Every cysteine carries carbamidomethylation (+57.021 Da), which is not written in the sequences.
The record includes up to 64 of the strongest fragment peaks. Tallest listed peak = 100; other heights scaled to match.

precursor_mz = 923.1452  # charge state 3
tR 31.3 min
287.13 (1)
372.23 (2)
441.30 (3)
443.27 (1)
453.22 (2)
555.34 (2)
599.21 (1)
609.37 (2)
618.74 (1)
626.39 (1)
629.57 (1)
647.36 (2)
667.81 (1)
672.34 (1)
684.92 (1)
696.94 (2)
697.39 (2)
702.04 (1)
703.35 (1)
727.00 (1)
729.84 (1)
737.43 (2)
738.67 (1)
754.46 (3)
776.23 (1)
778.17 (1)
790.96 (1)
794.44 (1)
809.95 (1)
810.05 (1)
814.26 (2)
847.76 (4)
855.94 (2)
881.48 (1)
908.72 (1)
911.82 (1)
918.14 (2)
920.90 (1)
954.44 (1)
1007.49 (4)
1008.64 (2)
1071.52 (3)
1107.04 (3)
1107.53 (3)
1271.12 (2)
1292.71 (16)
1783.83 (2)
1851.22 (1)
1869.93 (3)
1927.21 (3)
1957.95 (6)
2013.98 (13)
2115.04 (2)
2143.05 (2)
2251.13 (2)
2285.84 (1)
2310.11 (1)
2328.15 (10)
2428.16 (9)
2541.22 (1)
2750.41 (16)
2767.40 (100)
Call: LIITNAQGSCGCTVPTSPKEPIAPGAK
Estimated confidence: 0.90
PTMs: only the fixed ones | Chemical formula: C118H199N33O39S2 | Calculated monoisotopic mass: 2766.4044 Da | Matched intensity: 28% | Bonds covered: 11 of 26 | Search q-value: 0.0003 | From protein: DUF1573 domain-containing protein (SAMN05444388_101189, A0A1M5FZN7) | Location: 65-91 | Species: Flavobacterium johnsoniae | Precursor neutral mass: 2766.414 Da | Termini: one end was not made by the enzyme | Residues whose order the peaks leave open: G8-S9, C10-V14, P15-E20, P21-I22, P24-K27
Annotation:
ion	m/z
y4	372.23
y5	443.27
y13	1292.71
y18	1869.93
y20	2013.98
y20++	1007.49
y21++	1071.52
y22++	1107.04
y24	2428.16
y25	2541.22
y25++	1271.12
b4	441.30
b6	626.39
b7	754.46
b20	2115.04
y23-NH3	2310.11
b6-NH3	609.37
b7-NH3	737.43
b8-NH3	794.44
b9-NH3	881.48

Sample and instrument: Source species: Flavobacterium johnsoniae. The proteins underwent trypsin digestion. Instrument of acquisition: timsTOF Pro.